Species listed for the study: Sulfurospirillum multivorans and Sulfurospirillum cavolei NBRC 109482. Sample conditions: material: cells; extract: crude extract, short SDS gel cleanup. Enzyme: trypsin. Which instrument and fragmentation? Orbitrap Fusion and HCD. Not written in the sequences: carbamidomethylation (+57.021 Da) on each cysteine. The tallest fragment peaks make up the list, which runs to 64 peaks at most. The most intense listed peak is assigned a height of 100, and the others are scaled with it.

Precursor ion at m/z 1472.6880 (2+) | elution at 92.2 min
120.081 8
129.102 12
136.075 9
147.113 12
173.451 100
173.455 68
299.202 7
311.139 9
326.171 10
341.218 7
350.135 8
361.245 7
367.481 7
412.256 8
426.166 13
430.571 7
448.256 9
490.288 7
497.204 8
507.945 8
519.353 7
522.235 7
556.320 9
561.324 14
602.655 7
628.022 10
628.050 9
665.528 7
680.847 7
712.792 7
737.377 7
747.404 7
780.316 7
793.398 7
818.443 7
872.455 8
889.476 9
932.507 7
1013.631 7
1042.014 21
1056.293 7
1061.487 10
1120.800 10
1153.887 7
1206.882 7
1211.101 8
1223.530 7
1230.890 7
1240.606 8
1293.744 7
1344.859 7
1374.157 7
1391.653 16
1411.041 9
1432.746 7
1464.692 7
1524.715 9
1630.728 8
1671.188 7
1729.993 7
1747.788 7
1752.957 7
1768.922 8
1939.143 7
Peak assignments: 129.102 is y1-H2O | 136.075 is Imm-Y | 147.113 is y1 | 361.245 is y3 | 490.288 is y4 | 561.324 is y5 | 747.404 is y6 | 818.443 is y7 | 872.455 is b9-NH3 | 889.476 is b9
Sequence: YGVGVSVNIYGCGLDGPDSSEAWAELTK
Certainty: high
Other contenders: none close
Mods: only the fixed ones
Chemical formula: C129H194N32O45S
Calculated mass: 2943.3597 Da
Precursor mass error: +0.6 ppm
Matched intensity: 14%
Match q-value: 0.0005
From protein: Aldehyde oxidoreductase (SMUL_2101, A0AA86AMD8)
Precursor neutral mass: 2943.361 Da